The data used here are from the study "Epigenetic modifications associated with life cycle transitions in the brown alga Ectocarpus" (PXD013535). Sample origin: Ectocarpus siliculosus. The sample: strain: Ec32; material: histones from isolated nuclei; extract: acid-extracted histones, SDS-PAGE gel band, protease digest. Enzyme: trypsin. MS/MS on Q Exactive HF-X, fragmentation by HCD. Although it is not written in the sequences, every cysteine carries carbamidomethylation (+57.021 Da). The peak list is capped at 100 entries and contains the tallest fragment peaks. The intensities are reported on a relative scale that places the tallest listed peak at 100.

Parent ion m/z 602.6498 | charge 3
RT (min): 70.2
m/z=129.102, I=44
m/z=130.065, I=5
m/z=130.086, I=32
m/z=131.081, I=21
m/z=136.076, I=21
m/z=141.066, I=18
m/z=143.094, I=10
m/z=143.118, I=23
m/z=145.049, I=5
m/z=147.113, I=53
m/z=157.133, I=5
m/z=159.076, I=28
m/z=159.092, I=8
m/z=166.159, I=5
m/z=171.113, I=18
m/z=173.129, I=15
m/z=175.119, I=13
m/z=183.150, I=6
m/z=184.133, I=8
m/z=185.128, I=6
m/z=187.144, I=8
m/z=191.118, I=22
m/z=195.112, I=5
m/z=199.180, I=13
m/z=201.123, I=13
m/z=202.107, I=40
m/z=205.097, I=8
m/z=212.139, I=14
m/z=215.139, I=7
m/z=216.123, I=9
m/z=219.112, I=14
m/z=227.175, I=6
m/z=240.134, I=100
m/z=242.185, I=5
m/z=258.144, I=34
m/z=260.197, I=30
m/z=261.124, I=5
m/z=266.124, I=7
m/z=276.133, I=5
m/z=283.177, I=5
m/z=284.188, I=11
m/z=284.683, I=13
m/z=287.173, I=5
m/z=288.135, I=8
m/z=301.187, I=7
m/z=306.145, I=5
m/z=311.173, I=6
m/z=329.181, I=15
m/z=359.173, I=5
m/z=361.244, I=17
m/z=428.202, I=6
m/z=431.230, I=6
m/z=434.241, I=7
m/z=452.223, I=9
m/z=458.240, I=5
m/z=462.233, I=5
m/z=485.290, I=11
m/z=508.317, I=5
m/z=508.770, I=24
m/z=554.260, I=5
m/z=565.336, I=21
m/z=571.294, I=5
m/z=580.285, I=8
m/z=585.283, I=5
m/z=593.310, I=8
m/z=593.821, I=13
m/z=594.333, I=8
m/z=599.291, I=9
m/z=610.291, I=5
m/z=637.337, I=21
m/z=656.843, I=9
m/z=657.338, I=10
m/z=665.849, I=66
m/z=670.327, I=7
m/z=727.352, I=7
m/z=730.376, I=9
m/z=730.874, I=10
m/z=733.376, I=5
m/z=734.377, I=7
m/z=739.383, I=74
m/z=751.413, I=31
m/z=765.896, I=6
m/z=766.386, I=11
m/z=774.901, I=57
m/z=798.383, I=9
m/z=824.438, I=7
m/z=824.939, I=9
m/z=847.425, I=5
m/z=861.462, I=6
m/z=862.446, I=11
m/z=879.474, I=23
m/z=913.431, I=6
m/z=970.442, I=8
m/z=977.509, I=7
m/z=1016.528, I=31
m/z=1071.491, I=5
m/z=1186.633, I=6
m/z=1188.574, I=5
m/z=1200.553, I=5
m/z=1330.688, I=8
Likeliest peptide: GTVAFGSGLHQWGFTLK [very strong]
PTMs: none
Calculated monoisotopic mass: 1804.9261 Da
Error: +0.8 ppm
Share of listed intensity explained: 74%
Backbone bonds with an ion: 14 of 16
Protein: EF2, translation elongation factor 2 (EF2, D7FZQ6)
Position in protein: 247-263
Observed mass: 1804.928 Da
Annotated peaks:
240.134 → b3-H2O
739.383 → y13^2
665.849 → y12^2
774.901 → y14^2
147.113 → y1
129.102 → y1-H2O
258.144 → b3
130.086 → y1-NH3
1016.528 → y8
751.413 → y6
260.197 → y2
159.076 → b2
508.770 → y8^2
143.118 → VA-CO internal
879.474 → y7
191.118 → AF-CO internal
637.337 → y11^2
565.336 → y5
131.081 → a2
171.113 → VA internal
141.066 → b2-H2O
361.244 → y3
173.129 → TV-CO internal
329.181 → b4
219.112 → AF internal
201.123 → TV internal
593.821 → y10^2
766.386 → y14-NH3^2
862.446 → y7-NH3
657.338 → y12-NH3^2
730.874 → y13-NH3^2
730.376 → y13-H2O^2
656.843 → y12-H2O^2
824.939 → y15^2 iso1
1330.688 → y12
187.144 → TL-CO internal
159.092 → Imm-W
205.097 → FG internal
288.135 → GFT-H2O internal
301.187 → a4
824.438 → y15^2
215.139 → TL internal
266.124 → HQ internal
311.173 → b4-H2O
1186.633 → y10
765.896 → y14-H2O^2
861.462 → y7-H2O
431.230 → y7-H2O^2
242.185 → y2-H2O
508.317 → y4
458.240 → b5-H2O
276.133 → AFG internal
306.145 → GFT internal